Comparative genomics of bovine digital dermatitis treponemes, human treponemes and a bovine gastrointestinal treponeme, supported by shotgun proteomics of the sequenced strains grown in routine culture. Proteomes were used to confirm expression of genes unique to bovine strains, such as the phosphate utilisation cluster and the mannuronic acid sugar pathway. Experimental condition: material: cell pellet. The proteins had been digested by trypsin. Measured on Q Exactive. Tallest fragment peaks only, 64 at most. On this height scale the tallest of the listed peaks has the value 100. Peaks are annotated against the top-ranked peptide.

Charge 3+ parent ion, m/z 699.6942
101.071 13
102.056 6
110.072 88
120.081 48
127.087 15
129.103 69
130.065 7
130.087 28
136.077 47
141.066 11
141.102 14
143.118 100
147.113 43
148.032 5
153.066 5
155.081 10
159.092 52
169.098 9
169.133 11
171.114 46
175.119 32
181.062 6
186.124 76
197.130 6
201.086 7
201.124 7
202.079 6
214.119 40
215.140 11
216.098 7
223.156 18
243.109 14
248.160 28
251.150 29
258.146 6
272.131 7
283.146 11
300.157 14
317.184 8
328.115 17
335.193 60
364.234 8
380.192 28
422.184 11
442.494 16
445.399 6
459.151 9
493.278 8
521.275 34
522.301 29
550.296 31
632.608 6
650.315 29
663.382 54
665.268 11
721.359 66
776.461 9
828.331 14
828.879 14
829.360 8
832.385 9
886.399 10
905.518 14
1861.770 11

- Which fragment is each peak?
  y1 +K = 147.113; y2 +T = 248.160; y3 +S = 335.193; y4 +W = 521.275; y5 +E = 650.315; y6 +A = 721.359; b2 +AV = 171.114; b3 +E = 300.157; b5 +LH = 550.296; b6 +I = 663.382; b7 +L = 776.461; b8 +E = 905.518; y1-H2O = 129.103; y1-NH3 = 130.087; y3-H2O = 317.184; y3-H2O++ = 159.092; y7-NH3 = 832.385; a2 = 143.118; a5 = 522.301; internal EA = 201.086; internal TN = 216.098; internal LH-CO = 223.156; internal NQ = 243.109; internal LH = 251.150; internal LHI = 364.234; internal ELH = 380.192; internal ELHI = 493.278; immonium Q = 101.071; immonium E = 102.056; immonium H = 110.072

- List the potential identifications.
  AVELHILEAGTNQAEWSTK (99%)

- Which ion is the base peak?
  Identity of m/z 143.118: a2 - the first 2 residues (AV), charge 1+, minus CO.